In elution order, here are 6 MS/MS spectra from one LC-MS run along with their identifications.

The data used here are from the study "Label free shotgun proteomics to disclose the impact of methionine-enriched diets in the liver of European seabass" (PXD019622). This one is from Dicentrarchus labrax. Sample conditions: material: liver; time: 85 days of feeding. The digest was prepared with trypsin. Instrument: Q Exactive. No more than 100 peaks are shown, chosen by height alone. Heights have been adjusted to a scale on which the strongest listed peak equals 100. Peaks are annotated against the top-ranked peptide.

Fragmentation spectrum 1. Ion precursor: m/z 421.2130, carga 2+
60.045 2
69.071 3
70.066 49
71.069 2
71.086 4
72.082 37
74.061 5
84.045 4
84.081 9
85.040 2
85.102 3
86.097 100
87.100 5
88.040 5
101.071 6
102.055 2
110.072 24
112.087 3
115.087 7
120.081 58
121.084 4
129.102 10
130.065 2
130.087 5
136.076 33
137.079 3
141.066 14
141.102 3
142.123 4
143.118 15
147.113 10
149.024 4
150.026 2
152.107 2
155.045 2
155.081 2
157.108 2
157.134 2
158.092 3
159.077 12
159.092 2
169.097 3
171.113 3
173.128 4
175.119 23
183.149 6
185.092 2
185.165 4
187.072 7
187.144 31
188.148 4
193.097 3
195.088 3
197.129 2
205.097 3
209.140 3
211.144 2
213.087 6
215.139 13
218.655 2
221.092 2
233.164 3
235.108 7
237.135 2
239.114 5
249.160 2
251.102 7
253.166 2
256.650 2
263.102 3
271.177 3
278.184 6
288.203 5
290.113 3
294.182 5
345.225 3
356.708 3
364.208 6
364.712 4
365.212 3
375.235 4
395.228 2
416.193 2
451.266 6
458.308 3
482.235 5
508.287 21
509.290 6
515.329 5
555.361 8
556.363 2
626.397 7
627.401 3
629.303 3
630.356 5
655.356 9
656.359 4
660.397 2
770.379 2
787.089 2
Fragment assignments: 175.119 -> y1; 288.203 -> y2; 451.266 -> y3; 508.287 -> y4; 655.356 -> y5; 770.379 -> y6; 187.072 -> b2; 157.108 -> y1-H2O; 158.092 -> y1-NH3; 271.177 -> y2-NH3; 159.077 -> a2; 86.097 -> imm. L/I; 88.040 -> imm. D; 112.087 -> imm. R-NH3; 120.081 -> imm. F; 136.076 -> imm. Y; 87.100 -> imm. L/I M+1; 121.084 -> imm. F M+1; 137.079 -> imm. Y M+1; 509.290 -> y4 M+1; 656.359 -> y5 M+1
Assignment: ADFGYIR - 99%
Precursor error: -1.8 ppm | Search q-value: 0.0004 | Measured neutral mass: 840.411 Da | Order not fixed by the main ion series: none

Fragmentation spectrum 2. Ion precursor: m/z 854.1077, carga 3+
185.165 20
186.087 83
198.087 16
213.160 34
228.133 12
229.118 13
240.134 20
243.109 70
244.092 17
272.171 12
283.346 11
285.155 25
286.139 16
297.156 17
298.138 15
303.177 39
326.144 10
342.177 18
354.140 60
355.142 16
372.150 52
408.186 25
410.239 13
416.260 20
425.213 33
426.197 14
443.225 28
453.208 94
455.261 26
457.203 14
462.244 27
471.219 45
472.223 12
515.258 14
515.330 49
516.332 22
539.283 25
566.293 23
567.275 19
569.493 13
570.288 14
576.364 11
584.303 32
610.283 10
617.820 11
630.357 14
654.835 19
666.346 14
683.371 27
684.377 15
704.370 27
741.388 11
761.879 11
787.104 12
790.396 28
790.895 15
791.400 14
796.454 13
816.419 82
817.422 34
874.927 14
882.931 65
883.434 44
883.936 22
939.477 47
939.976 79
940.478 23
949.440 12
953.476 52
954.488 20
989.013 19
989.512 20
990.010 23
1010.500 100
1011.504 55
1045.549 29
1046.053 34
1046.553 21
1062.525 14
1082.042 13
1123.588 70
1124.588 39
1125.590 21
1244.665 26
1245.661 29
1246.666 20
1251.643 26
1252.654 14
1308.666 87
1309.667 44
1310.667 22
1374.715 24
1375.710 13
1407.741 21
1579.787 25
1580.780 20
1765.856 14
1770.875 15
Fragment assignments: 303.177 -> y2; 416.260 -> y3; 515.330 -> y4; 630.357 -> y5; 816.419 -> y7; 953.476 -> y8; 1010.500 -> y9; 1123.588 -> y10; 1251.643 -> y11; 1308.666 -> y12; 654.835 -> y12(2+); 1407.741 -> y13; 704.370 -> y13(2+); 761.879 -> y14(2+); 1579.787 -> y15; 790.396 -> y15(2+); 882.931 -> y17(2+); 939.477 -> y18(2+); 989.013 -> y19(2+); 1045.549 -> y20(2+); 244.092 -> b3; 372.150 -> b4; 471.219 -> b5; 584.303 -> b6; 683.371 -> b7; 796.454 -> b8; 741.388 -> y6-H2O; 354.140 -> b4-H2O; 453.208 -> b5-H2O; 566.293 -> b6-H2O; 567.275 -> b6-NH3; 666.346 -> b7-NH3; 443.225 -> a5; 185.165 -> internal VL-CO; 186.087 -> internal GQ; 213.160 -> internal VL; 228.133 -> internal QV; 243.109 -> internal GGQ; 285.155 -> internal GQV; 342.177 -> internal GGQV; 355.142 -> b4-H2O M+1; 472.223 -> b5 M+1; 516.332 -> y4 M+1; 684.377 -> b7 M+1; 790.895 -> y15(2+) M+1; 791.400 -> y15(2+) M+2; 817.422 -> y7 M+1; 883.434 -> y17(2+) M+1; 883.936 -> y17(2+) M+2; 939.976 -> y18(2+) M+1; 940.478 -> y18(2+) M+2; 989.512 -> y19(2+) M+1; 990.010 -> y19(2+) M+2; 1011.504 -> y9 M+1; 1046.053 -> y20(2+) M+1; 1046.553 -> y20(2+) M+2; 1124.588 -> y10 M+1; 1125.590 -> y10 M+2; 1252.654 -> y11 M+1; 1309.667 -> y12 M+1; 1310.667 -> y12 M+2; 1580.780 -> y15 M+1
Assignment: EGGQVLVLGQGDVGQLGHGEDVIQR - 99%
Precursor error: -1.1 ppm | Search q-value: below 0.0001 | Measured neutral mass: 2559.301 Da | Order not fixed by the main ion series: E1-G3, G9-Q10, G19-E20, Q24-R25

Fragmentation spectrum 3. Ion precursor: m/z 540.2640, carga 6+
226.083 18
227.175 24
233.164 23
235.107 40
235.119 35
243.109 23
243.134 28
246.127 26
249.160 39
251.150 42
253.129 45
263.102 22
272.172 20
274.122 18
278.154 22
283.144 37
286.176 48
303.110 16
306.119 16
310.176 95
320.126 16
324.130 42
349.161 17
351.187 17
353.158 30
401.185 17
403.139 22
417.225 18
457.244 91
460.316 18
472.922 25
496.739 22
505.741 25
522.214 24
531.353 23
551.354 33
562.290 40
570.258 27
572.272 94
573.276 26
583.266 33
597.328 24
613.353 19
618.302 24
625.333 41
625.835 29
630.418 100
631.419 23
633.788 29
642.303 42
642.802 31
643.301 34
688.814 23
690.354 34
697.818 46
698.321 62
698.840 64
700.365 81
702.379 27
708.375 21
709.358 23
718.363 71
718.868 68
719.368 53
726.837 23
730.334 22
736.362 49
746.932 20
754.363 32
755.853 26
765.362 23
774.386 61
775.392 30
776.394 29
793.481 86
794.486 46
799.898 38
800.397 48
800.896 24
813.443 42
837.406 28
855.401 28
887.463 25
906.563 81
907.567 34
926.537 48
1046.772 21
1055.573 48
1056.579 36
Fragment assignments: 310.176 -> y2; 457.244 -> y3; 572.272 -> y4; 700.365 -> y5; 813.443 -> y6; 926.537 -> y7; 1055.573 -> y8; 625.333 -> y10(2+); 417.225 -> y10(3+); 718.363 -> y12(2+); 799.898 -> y13(2+); 708.375 -> y18(3+); 243.109 -> b3; 403.139 -> b4; 709.358 -> y12-H2O(2+); 226.083 -> b3-NH3; 306.119 -> internal EGH-H2O; 324.130 -> internal EGH; 573.276 -> y4 M+1; 625.835 -> y10(2+) M+1; 718.868 -> y12(2+) M+1; 719.368 -> y12(2+) M+2; 800.397 -> y13(2+) M+1; 800.896 -> y13(2+) M+2; 1056.579 -> y8 M+1
Assignment: GGQC[+57.0215]LHTC[+57.0215]SLRPTGIYGEGHELIKDFYK - 90%
Precursor error: -4.3 ppm | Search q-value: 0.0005 | Measured neutral mass: 3235.540 Da | Order not fixed by the main ion series: G1-Q3, L5-L10, R11-I15, G17-E18, G19-H20, Y27-K28

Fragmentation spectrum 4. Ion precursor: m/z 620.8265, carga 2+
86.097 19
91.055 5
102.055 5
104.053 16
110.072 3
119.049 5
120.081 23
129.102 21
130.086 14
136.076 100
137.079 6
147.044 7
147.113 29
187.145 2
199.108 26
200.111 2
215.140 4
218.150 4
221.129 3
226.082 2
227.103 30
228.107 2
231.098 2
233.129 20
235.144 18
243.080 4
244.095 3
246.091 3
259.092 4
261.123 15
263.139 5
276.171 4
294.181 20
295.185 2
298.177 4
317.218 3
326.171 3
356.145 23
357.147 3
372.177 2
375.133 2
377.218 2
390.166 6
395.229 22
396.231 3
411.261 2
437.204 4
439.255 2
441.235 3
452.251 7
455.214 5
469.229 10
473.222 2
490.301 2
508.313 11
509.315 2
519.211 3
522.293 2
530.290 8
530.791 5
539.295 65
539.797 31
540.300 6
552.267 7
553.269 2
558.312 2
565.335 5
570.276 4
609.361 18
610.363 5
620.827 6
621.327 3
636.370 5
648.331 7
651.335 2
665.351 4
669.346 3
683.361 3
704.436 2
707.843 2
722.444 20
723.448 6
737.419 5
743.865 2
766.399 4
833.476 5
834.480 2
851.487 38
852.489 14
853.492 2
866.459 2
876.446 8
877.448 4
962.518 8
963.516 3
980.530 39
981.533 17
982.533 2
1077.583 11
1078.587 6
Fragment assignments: 147.113 -> y1; 294.181 -> y2; 395.229 -> y3; 508.313 -> y4; 609.361 -> y5; 722.444 -> y6; 851.487 -> y7; 980.530 -> y8; 1077.583 -> y9; 539.295 -> y9(2+); 261.123 -> b2; 390.166 -> b3; 519.211 -> b4; 129.102 -> y1-H2O; 130.086 -> y1-NH3; 276.171 -> y2-H2O; 377.218 -> y3-H2O; 490.301 -> y4-H2O; 704.436 -> y6-H2O; 833.476 -> y7-H2O; 962.518 -> y8-H2O; 530.290 -> y9-H2O(2+); 233.129 -> a2; 620.827 -> precursor(2+); 187.145 -> internal LT-CO; 199.108 -> internal PE-CO; 215.140 -> internal LT; 227.103 -> internal PE; 231.098 -> internal EE-CO; 259.092 -> internal EE; 356.145 -> internal PEE; 372.177 -> internal EEL; 469.229 -> internal PEEL; 473.222 -> internal EELT; 570.276 -> internal PEELT; 683.361 -> internal PEELTL; 86.097 -> imm. L/I; 102.055 -> imm. E; 120.081 -> imm. F; 136.076 -> imm. Y; 137.079 -> imm. Y M+1; 200.111 -> internal PE-CO M+1; 228.107 -> internal PE M+1; 295.185 -> y2 M+1; 357.147 -> internal PEE M+1; 396.231 -> y3 M+1; 509.315 -> y4 M+1; 530.791 -> y9-H2O(2+) M+1; 539.797 -> y9(2+) M+1; 540.300 -> y9(2+) M+2; 610.363 -> y5 M+1; 621.327 -> precursor(2+) M+1; 723.448 -> y6 M+1; 834.480 -> y7-H2O M+1; 852.489 -> y7 M+1; 853.492 -> y7 M+2; 963.516 -> y8-H2O M+1; 981.533 -> y8 M+1; 982.533 -> y8 M+2; 1078.587 -> y9 M+1
Assignment: YPEELTLTFK - 99%
Precursor error: -0.2 ppm | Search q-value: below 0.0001 | Measured neutral mass: 1239.638 Da | Order not fixed by the main ion series: none

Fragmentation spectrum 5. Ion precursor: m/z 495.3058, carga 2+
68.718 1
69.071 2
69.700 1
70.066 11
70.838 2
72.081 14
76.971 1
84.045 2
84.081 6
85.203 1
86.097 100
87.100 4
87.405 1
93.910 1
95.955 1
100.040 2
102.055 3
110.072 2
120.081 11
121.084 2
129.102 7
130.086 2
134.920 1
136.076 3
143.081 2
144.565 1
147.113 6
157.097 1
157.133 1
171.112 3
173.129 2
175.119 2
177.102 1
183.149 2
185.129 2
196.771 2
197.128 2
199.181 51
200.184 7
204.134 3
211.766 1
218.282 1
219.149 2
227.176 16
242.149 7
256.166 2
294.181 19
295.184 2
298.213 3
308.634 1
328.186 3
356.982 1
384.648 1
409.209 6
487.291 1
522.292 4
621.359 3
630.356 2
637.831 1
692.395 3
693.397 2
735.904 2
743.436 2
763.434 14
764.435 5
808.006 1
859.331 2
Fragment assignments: 147.113 -> y1; 294.181 -> y2; 409.209 -> y3; 522.292 -> y4; 621.359 -> y5; 692.395 -> y6; 763.434 -> y7; 227.176 -> b2; 298.213 -> b3; 129.102 -> y1-H2O; 130.086 -> y1-NH3; 199.181 -> a2; 143.081 -> internal AA; 157.133 -> internal IA-CO; 171.112 -> internal AV; 185.129 -> internal IA; 242.149 -> internal AAV; 256.166 -> internal IAA; 328.186 -> internal VLD; 72.081 -> imm. V; 84.081 -> imm. K-NH3; 86.097 -> imm. L/I; 120.081 -> imm. F; 87.100 -> imm. L/I M+1; 121.084 -> imm. F M+1; 200.184 -> a2 M+1; 295.184 -> y2 M+1; 693.397 -> y6 M+1; 764.435 -> y7 M+1
Assignment: LIAAVLDFK - 99%
Precursor error: +1.3 ppm | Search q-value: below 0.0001 | Measured neutral mass: 988.597 Da | Order not fixed by the main ion series: none

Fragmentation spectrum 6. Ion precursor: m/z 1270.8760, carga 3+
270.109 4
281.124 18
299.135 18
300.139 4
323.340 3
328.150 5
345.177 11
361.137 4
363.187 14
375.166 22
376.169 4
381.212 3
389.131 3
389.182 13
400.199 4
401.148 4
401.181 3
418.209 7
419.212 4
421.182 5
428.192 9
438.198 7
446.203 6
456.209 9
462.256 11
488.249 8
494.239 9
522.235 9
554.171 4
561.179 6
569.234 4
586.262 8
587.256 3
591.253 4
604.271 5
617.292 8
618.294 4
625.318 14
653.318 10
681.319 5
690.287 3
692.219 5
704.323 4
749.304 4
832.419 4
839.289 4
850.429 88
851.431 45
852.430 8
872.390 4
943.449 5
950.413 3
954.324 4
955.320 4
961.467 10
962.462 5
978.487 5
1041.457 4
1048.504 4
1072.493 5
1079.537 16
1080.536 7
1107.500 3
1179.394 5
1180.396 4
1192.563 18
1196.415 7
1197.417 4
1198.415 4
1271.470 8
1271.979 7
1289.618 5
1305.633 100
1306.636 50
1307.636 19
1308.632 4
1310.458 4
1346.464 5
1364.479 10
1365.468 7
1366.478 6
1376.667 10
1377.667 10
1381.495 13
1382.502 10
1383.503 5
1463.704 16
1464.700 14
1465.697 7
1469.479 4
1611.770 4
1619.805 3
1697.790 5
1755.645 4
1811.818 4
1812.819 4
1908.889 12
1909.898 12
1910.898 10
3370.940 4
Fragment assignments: 363.187 -> y3; 462.256 -> y4; 625.318 -> y5; 850.429 -> y7; 978.487 -> y8; 1079.537 -> y9; 1305.633 -> y11; 653.318 -> y11(2+); 1376.667 -> y12; 1463.704 -> y13; 1697.790 -> y15; 1908.889 -> y17; 270.109 -> b3; 401.148 -> b4; 561.179 -> b5; 692.219 -> b6; 839.289 -> b7; 1196.415 -> b10; 1310.458 -> b12; 1381.495 -> b13; 1755.645 -> b16; 345.177 -> y3-H2O; 832.419 -> y7-H2O; 961.467 -> y8-NH3; 1179.394 -> b10-NH3; 1364.479 -> b13-NH3; 281.124 -> internal PNS-H2O; 299.135 -> internal PNS; 328.150 -> internal PET; 375.166 -> internal PNY; 389.131 -> internal PMC[+57.0215]; 389.182 -> internal PQY; 446.203 -> internal APNY; 456.209 -> internal PETQ; 488.249 -> internal PQYV; 522.235 -> internal PNYF; 554.171 -> internal C[+57.0215]MFD; 604.271 -> internal PNSFSA; 617.292 -> internal PQYVE; 681.319 -> internal PETQPQ; 704.323 -> internal PQYVES; 300.139 -> internal PNS M+1; 376.169 -> internal PNY M+1; 618.294 -> internal PQYVE M+1; 851.431 -> y7 M+1; 852.430 -> y7 M+2; 962.462 -> y8-NH3 M+1; 1080.536 -> y9 M+1; 1180.396 -> b10-NH3 M+1; 1197.417 -> b10 M+1; 1198.415 -> b10 M+2; 1306.636 -> y11 M+1; 1307.636 -> y11 M+2; 1308.632 -> y11 M+3; 1377.667 -> y12 M+1; 1382.502 -> b13 M+1; 1383.503 -> b13 M+2; 1464.700 -> y13 M+1; 1465.697 -> y13 M+2; 1909.898 -> y17 M+1; 1910.898 -> y17 M+2
Assignment: DGPMC[+57.0215]MFDNQGGAPNYFPNSFSAPETQPQYVESK - 99%
Precursor error: -0.3 ppm | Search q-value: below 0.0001 | Measured neutral mass: 3809.606 Da | Order not fixed by the main ion series: D1-P3, D8-Q10, P14-Y16, P18-N19, S20-F21, P24-E25, P28-Q29, E32-K34